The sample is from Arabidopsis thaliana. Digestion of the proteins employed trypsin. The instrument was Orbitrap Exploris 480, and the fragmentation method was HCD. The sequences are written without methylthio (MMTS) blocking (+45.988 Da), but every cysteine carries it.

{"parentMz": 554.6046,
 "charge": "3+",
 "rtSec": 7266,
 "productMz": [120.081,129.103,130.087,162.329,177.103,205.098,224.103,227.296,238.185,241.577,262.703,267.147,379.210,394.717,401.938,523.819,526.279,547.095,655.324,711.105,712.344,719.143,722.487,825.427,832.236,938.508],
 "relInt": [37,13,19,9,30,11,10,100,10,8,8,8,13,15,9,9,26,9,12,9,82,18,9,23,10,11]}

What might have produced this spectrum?
GFTEGTMLIGEFFGR
Probability: 99%

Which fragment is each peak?
- y3, 379.210
- y4, 526.279
- y5, 655.324
- y6, 712.344
- y7, 825.427
- y8, 938.508
- b2, 205.098
- a2, 177.103
- imm F, 120.081

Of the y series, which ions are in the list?
y3, y4, y5, y6, y7 and y8.

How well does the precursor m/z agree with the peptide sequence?
The calculated value is m/z 554.6046, and the resulting error is 0.0 ppm.

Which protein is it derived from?
Leucine--tRNA ligase, cytoplasmic (At1g09620, F4I116), residues 474 to 488; number of other genes with the same peptide: 4.

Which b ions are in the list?
b2.